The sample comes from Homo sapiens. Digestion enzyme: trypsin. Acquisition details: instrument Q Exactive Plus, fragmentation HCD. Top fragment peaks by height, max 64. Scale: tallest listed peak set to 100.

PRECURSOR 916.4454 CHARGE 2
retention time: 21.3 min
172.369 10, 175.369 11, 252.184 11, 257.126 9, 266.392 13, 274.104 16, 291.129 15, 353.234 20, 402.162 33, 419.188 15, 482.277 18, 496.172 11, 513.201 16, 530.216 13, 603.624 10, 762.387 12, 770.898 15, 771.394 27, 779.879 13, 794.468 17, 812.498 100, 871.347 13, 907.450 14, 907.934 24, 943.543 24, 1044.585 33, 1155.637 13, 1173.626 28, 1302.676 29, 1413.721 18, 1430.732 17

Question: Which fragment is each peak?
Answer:
| m/z | ion |
|---|---|
| 252.184 | y2 |
| 257.126 | internal-QQ |
| 274.104 | b3 |
| 353.234 | y3 |
| 402.162 | b4 |
| 482.277 | y4 |
| 513.201 | b5-NH3 |
| 530.216 | b5 |
| 770.898 | y13-H2O++ |
| 771.394 | y13-NH3++ |
| 812.498 | y7 |
| 871.347 | b8-H2O |
| 907.450 | p-H2O++ |
| 907.934 | p-NH3++ |
| 943.543 | y8 |
| 1044.585 | y9 |
| 1173.626 | y10 |
| 1302.676 | y11 |
| 1430.732 | y12 |

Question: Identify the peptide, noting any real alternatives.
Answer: TGDQQEETMPTK(+4)ETTK(+4) [0.99]